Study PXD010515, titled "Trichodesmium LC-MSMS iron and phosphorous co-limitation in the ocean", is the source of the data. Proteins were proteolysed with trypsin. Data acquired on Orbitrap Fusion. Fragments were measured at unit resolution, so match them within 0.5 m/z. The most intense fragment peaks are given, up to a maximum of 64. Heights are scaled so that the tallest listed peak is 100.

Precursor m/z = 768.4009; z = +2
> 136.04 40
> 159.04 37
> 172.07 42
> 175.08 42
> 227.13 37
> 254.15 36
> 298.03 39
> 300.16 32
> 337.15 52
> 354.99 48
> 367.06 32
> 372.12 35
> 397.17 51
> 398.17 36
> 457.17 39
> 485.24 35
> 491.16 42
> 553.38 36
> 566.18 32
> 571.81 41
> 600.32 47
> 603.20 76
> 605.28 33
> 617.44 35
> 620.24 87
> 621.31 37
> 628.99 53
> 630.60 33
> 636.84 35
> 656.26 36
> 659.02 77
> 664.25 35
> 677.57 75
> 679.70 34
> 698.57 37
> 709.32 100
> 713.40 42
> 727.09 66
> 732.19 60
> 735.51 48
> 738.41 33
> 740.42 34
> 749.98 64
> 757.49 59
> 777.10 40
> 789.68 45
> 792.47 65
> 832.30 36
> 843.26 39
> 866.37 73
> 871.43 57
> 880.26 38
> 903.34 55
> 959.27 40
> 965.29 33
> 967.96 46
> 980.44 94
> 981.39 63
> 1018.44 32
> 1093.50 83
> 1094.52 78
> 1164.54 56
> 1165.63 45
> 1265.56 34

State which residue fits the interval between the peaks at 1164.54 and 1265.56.
The gap is 101.02, which matches threonine (T), residue mass 101.05.

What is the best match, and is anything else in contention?
GNVTALNVFPQGYR
Assignment confidence: 0.99

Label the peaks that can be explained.
136.04: immonium Y | 172.07: b2 | 175.08: y1 | 372.12: b4 | 620.24: y5 | 621.31: y5 M+1 | 866.37: y7 | 980.44: y8 | 981.39: y8 M+1 | 1093.50: y9 | 1164.54: y10 | 1165.63: y10 M+1 | 1265.56: y11